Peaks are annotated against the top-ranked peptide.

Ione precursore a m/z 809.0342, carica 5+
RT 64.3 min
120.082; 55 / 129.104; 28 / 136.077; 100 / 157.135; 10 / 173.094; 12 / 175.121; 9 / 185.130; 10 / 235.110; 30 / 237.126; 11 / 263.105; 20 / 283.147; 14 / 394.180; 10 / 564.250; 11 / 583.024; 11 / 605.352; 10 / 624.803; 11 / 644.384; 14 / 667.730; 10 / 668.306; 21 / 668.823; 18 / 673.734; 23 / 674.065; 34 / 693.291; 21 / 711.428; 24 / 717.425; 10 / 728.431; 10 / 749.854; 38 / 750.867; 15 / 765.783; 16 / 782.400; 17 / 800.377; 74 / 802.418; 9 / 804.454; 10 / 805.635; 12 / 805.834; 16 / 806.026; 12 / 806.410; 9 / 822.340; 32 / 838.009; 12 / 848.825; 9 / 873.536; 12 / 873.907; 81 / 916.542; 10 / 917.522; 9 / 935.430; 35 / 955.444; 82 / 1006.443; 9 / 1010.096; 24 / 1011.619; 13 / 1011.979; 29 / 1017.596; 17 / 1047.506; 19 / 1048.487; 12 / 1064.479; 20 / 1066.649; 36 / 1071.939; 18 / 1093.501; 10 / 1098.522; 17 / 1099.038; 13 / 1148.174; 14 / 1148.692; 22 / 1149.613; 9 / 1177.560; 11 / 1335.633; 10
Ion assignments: {"y7": 935.43, "y8 +E": 1064.48, "y9 +L": 1177.56, "y10^2 +A": 624.80, "y11 +S": 1335.63, "y12^2 +Y": 749.85, "y13^2 +T": 800.38, "y14^2 +F": 873.91, "y15^2 +Y": 955.44, "y16^2 +L": 1011.98, "y17^2 +A": 1047.51, "b2 +DF": 263.11, "b8": 916.54, "b12^2": 717.43, "b14^2 +KL": 838.01, "b15^2 +A": 873.54, "b18^2 +TTA": 1010.10, "b18^3": 673.73, "b19^2 +L": 1066.65, "b19^3": 711.43, "b20^2 +Y": 1148.17, "b20^3": 765.78, "y1-H2O": 129.10, "a2": 235.11, "prec-NH3^5": 805.64, "int. LA-CO": 157.14, "int. AT": 173.09, "int. LA": 185.13, "imm. F": 120.08, "imm. Y": 136.08, "b18^3 iso1": 674.07, "prec-NH3^5 iso1": 805.83}
Interpretation: DFLKGNIKKELFKLATTALYFTYSALEEEMERNK (90%)
Modifications: none
Formula: C185H290N44O55S
Intensity explained: 68%
Bonds covered: 16 of 33
Observed mass: 4040.135 Da
Order not shown by the fragments: D1-F2, L3-K8, K9-F12, K13-L14, E28-K34

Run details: The analysed material came from Homo sapiens. Protease for the digest: trypsin. For these spectra the fragmentation method was HCD.